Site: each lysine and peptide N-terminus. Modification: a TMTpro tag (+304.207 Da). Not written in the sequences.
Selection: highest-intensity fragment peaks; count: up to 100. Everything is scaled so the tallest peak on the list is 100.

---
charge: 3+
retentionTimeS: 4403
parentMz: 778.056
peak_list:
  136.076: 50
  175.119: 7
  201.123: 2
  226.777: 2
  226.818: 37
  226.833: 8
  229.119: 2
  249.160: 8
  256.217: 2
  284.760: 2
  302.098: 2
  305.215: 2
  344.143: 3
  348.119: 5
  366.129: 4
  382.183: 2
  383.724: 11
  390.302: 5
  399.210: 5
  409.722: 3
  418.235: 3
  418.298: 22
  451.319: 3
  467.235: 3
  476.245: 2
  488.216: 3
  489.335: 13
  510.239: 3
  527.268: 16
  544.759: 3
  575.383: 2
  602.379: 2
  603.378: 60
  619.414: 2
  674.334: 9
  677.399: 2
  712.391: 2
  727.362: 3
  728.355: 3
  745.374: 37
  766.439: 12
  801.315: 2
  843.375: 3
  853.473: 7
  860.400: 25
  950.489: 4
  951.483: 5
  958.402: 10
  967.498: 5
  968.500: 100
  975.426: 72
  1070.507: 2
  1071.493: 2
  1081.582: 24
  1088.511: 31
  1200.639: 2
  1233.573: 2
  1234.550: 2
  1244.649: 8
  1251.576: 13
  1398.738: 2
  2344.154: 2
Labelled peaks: 136.076 Imm-Y; 175.119 y_1; 201.123 int. DI-28; 229.119 int. DI; 302.098 int. N[Deamidated]DA; 305.215 cleaved tag; 344.143 int. IN[Deamidated]D; 348.119 int. YSD-18; 366.129 int. YSD; 382.183 y_3-17; 390.302 a_1; 399.210 y_3; 418.298 b_1; 488.216 y_9^2+; 489.335 b_2; 510.239 y_5-17; 527.268 y_5; 544.759 y_10^2+; 575.383 a_3; 603.378 b_3; 674.334 y_6; 727.362 y_7-18; 745.374 y_7; 766.439 b_4; 843.375 y_8-17; 853.473 b_5; 860.400 y_8; 950.489 b_6-18; 958.402 y_9-17; 968.500 b_6; 975.426 y_9; 1070.507 y_10-18; 1071.493 y_10-17; 1081.582 b_7; 1088.511 y_10; 1233.573 y_11-18; 1234.550 y_11-17; 1244.649 b_8; 1251.576 y_11
Top hit: IANYSDIYIN[Deamidated]DAFGASHR
Reliability: secure, 99%
Formula: C98[13C]7H155N25[15N]2O33 | Explained intensity: 84% | Bond coverage: 15 of 17 | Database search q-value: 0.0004 | Precursor neutral mass: 2331.146 Da | Residues whose order the peaks leave open: G14-A15, S16-H17

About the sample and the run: The protein sample was treated with trypsin for digestion. Spectra were acquired on Orbitrap Fusion Lumos.